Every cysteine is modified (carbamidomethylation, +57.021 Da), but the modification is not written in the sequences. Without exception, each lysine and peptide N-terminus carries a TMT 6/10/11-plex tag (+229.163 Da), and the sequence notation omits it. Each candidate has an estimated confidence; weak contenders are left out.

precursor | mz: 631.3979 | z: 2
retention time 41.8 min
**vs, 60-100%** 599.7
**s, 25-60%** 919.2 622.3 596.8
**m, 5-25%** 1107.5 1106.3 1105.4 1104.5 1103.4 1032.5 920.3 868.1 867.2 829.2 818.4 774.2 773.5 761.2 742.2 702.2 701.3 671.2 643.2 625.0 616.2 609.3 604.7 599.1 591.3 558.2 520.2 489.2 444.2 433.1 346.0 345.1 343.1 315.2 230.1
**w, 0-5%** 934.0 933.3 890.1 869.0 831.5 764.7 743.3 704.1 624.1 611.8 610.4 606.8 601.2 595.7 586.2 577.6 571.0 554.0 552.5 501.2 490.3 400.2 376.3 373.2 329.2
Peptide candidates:
1) LTGGIASGK | confident
Monoisotopic mass: 1260.7807 Da
Precursor error: +0.4 ppm
Bond coverage: 8 of 8
From protein: Dephospho-CoA kinase domain-containing protein (Dcakd, Q8BHC4)
Species: Mus musculus
Peptide ends: one end was not made by the enzyme
Order taken from the database: none
Matched peaks: 315.2 (a1); 343.1 (b1); 376.3 (y1); 433.1 (y2); 444.2 (b2); 501.2 (b3); 520.2 (y3); 558.2 (b4); 591.3 (y4); 622.3 (precursor-H2O^2); 671.2 (b5); 742.2 (b6); 761.2 (y6); 818.4 (y7); 829.2 (b7); 919.2 (y8); 920.3 (y8 M+1)

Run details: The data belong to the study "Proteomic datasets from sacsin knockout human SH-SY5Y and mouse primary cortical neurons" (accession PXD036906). Sample species: Mus musculus. The proteins had been digested by trypsin. The fragments were produced by CID. Fragment tolerance: 0.5 m/z.